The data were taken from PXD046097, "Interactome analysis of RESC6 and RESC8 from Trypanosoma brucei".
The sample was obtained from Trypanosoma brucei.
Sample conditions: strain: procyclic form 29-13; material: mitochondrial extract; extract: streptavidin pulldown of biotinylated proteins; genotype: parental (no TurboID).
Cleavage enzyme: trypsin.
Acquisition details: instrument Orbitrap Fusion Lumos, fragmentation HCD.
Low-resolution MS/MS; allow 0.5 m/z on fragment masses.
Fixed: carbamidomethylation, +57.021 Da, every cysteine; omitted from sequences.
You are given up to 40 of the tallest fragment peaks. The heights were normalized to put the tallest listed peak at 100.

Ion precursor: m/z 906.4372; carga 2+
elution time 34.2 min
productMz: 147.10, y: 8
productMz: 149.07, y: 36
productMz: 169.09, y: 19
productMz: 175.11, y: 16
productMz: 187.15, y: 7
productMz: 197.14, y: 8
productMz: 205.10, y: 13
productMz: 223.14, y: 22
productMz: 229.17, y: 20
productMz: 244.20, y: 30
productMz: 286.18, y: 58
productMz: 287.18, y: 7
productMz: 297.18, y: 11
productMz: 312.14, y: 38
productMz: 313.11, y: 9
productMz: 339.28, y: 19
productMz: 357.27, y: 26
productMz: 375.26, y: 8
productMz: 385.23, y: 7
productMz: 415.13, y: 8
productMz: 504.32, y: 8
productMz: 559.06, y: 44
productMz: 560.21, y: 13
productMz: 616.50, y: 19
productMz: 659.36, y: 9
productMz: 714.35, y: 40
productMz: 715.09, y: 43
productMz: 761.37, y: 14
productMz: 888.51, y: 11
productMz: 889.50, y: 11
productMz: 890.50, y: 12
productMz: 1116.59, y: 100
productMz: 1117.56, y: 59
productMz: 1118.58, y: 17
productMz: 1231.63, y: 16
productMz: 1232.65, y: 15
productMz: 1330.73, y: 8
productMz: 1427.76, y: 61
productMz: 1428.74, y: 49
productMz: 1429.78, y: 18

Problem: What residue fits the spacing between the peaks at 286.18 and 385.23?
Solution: Difference 99.05, in line with valine (V) (residue mass 99.07).

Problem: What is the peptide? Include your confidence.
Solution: LDGVPVDPEEKEEAER - 99%

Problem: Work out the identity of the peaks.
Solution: 175.11 y(1)+; 229.17 b(2)+; 286.18 b(3)+; 357.27 a(4)+ or y(3)-H2O+; 375.26 y(3)+; 385.23 b(4)+; 504.32 y(4)+; 559.06 y(9)++; 616.50 y(10)++; 714.35 y(12)++; 761.37 y(6)+; 890.50 y(7)+; 1116.59 y(9)+; 1117.56 y(9)+ iso1; 1231.63 y(10)+; 1232.65 y(10)+ iso1; 1330.73 y(11)+; 1427.76 y(12)+; 1428.74 y(12)+ iso1